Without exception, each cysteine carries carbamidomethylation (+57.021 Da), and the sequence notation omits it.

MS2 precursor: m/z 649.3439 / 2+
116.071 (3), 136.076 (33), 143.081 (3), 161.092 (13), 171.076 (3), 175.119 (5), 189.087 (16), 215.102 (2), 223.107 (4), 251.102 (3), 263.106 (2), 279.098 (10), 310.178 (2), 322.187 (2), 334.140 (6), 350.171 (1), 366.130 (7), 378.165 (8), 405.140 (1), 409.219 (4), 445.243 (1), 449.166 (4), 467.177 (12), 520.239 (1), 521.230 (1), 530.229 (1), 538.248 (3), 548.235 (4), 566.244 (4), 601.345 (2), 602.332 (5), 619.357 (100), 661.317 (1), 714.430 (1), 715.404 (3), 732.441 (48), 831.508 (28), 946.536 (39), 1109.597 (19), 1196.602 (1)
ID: TSYDVLPLSFR (prob. 99%)
Modifications: none | Elemental formula: C60H92N14O18 | Theoretical neutral mass: 1296.6714 Da | Precursor mass error: +1.4 ppm | Matched intensity: 96% | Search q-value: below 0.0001 | Protein match: CBS domain-containing protein (SMACR_07041, A0A8S8ZXC3) | Taxon: Sordaria macrospora
Fragment ions: Imm-Y 136.076; a2 161.092; b2-H2O 171.076; y1 175.119; b2 189.087; int. DV 215.102; int. SY-CO 223.107; int. SY 251.102; int. YD 279.098; y5^2+ 310.178; y2 322.187; b3-H2O 334.140; int. SYD 366.130; int. YDV 378.165; y3 409.219; int. PLSF 445.243; b4-H2O 449.166; b4 467.177; a5 538.248; b5-H2O 548.235; b5 566.244; y5-H2O 601.345; y5-NH3 602.332; y5 619.357; b6-H2O 661.317; y6-H2O 714.430; y6 732.441; y7 831.508; y8 946.536; y9 1109.597

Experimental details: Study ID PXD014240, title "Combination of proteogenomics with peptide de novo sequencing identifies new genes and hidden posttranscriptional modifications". The sample comes from Sordaria macrospora. Recorded for this sample: strain: R19027 (wild type); genotype: wild type; genome: PRJNA391581; material: mycelium; time: 7 days; medium: BMM liquid medium; method: trypsin digestion, pH 8. The digesting enzyme was trypsin.